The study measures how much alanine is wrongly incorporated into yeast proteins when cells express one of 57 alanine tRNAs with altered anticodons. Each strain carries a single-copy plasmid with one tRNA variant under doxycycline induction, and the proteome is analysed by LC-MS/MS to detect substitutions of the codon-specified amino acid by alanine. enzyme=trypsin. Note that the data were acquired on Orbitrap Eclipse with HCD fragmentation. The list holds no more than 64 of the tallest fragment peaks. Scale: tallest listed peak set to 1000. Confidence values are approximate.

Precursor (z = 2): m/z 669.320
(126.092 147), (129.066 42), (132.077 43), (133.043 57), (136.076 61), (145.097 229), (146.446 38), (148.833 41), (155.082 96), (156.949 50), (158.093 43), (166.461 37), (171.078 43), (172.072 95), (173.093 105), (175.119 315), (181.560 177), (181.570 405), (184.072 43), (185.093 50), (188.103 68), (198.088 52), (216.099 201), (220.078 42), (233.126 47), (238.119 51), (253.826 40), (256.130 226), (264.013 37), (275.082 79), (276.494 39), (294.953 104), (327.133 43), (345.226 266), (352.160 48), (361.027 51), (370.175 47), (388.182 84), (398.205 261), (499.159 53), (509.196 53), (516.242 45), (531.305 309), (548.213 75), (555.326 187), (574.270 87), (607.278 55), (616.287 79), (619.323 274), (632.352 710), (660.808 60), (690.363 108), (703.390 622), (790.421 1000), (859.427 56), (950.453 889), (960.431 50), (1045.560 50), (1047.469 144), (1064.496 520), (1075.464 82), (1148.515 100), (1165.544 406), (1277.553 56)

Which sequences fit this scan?
ATTNC[+57.0215]SATWK[+42.0106]R
Chance of being right: 99%

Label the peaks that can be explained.
  126.092 immonium K(ac)-NH3
  133.043 immonium C(cam)
  145.097 a2
  155.082 b2-H2O
  158.093 y1-NH3
  173.093 b2
  175.119 y1
  188.103 internal TN-CO
  198.088 internal TN-H2O
  216.099 internal TN
  256.130 b3-H2O
  275.082 internal NC[+57.0215]
  345.226 y2
  370.175 b4-H2O
  388.182 b4
  531.305 y3
  548.213 b5
  574.270 y9-H2O++
  632.352 y4
  660.808 precursor-NH3++
  703.390 y5
  790.421 y6
  950.453 y7
  1047.469 y8-NH3
  1064.496 y8
  1148.515 y9-NH3
  1165.544 y9

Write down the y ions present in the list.
y1, y2, y3, y4, y5, y6, y7, y8 and y9.

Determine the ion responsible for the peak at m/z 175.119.
The ion y1 accounts for m/z 175.119: the last residue (R), charge 1+.

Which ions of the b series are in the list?
b2, b4 and b5.

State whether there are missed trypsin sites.
No, none.